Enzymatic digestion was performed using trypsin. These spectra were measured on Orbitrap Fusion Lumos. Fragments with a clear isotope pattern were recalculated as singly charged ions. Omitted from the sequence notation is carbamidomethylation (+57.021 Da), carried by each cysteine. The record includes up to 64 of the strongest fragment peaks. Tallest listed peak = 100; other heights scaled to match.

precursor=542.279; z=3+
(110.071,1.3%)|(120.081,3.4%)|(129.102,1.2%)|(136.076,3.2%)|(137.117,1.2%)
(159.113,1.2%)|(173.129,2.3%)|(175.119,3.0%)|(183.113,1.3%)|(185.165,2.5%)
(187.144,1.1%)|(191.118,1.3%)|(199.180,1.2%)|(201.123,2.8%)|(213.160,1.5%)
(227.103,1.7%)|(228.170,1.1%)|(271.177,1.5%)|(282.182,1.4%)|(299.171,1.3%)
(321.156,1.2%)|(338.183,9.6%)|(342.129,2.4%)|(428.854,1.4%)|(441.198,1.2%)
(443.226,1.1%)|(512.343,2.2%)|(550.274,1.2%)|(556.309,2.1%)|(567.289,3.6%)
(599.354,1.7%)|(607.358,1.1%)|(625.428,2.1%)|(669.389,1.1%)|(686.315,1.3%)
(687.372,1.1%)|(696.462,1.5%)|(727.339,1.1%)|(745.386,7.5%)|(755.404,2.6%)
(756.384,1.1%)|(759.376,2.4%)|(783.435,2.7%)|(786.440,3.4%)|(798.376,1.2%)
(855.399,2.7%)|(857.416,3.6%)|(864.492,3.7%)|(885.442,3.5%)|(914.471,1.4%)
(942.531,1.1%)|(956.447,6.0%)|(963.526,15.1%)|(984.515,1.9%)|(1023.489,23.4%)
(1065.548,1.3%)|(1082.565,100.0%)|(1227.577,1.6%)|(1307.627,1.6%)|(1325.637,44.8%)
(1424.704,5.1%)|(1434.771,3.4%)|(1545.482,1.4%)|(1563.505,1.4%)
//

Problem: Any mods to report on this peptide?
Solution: Yes, specifically a heavy SILAC label on K10 and a heavy SILAC label on K14.

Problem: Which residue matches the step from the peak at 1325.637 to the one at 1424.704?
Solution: The difference is 99.067, which corresponds to valine (V), residue mass 99.068.

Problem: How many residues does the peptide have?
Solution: Residue count: 14.

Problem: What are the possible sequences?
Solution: ISVPEDVYDK(+8)GCVK(+8)
ID confidence: 99%
Other candidates: -

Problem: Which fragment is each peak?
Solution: 136.08 imm(Y) | 137.12 y1-H2O | 173.13 a2 | 183.11 b2-H2O | 201.12 b2 | 282.18 b3-H2O | 342.13 internal-PED | 441.20 internal-VPED | 443.23 y7²⁺ | 550.27 y9²⁺ | 607.36 y5 | 686.32 b12²⁺ | 727.34 b13-NH3²⁺ | 885.44 y7 | 984.52 y8 | 1307.63 y11-H2O | 1325.64 y11 | 1424.70 y12